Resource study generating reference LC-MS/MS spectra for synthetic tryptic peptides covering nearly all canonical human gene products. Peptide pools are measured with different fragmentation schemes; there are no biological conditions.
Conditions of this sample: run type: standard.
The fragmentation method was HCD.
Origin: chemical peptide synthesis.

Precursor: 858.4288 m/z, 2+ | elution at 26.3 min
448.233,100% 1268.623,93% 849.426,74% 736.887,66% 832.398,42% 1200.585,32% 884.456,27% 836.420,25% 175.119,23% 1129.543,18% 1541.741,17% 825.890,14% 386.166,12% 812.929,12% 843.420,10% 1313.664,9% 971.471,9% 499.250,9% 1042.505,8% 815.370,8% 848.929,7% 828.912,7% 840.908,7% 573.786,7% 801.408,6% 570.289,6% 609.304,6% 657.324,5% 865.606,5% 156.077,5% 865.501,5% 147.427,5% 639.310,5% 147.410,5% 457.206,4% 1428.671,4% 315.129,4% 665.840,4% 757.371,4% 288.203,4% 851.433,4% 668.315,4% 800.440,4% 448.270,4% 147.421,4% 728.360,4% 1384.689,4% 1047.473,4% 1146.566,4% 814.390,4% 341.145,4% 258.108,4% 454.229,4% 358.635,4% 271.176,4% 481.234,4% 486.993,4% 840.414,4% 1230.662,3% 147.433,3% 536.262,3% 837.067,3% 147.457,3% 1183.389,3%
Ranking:
- GGEAALASARPATDC[Carbamidomethyl]LR - 99%
Calculated monoisotopic mass: 1714.8421 Da
Precursor error: +0.6 ppm
Bond coverage: 12 of 16
Residues whose order the peaks leave open: P11-D14
Fragment ions: y(1) 175.119, int GEA 258.108, y(2)-NH3 271.176, y(2) 288.203, b(4) 315.129, b(5) 386.166, y(3) 448.233, b(6)-H2O 481.234, b(6) 499.250, b(7) 570.289, y(10)²⁺ 573.786, y(11)²⁺ 609.304, b(8)-H2O 639.310, b(8) 657.324, y(12)²⁺ 665.840, b(9) 728.360, y(14)²⁺ 736.887, y(15)²⁺ 801.408, y(7)-H2O 814.390, y(7)-NH3 815.370, y(7) 832.398, parent-H2O²⁺ 849.426, b(10) 884.456, y(8)-NH3 971.471, y(9)-NH3 1042.505, y(10)-NH3 1129.543, y(10) 1146.566, y(11)-NH3 1200.585, b(14) 1268.623, y(12)-NH3 1313.664, y(13)-NH3 1384.689, b(15) 1428.671, b(16) 1541.741